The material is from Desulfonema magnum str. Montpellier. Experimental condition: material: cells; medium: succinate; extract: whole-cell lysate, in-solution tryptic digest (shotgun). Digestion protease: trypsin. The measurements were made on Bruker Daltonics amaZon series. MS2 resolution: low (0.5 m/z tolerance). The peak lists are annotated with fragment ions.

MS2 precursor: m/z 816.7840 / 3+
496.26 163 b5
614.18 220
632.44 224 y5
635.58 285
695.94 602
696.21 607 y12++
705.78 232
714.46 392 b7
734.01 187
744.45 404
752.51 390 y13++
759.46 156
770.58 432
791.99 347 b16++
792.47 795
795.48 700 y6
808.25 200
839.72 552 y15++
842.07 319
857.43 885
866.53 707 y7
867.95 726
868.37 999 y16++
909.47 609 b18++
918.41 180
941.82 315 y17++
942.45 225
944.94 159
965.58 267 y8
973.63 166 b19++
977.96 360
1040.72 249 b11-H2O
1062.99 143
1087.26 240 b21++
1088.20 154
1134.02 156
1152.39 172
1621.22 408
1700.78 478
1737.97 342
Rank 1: GILLVAFGSSIPEAQVAYENIEK (90%)
Formula: C112H178N26O35 | Precursor error: +14.4 ppm | Matched intensity: 46% | Bond coverage: 12 of 22 | Protein match: Anaerobic cobalt chelatase (dnm_048060, A0A975BN45) | Protein positions: 36-58 | Measured neutral mass: 2447.330 Da | Residues whose order the peaks leave open: G1-V5, P12-Q15, N20-I21, E22-K23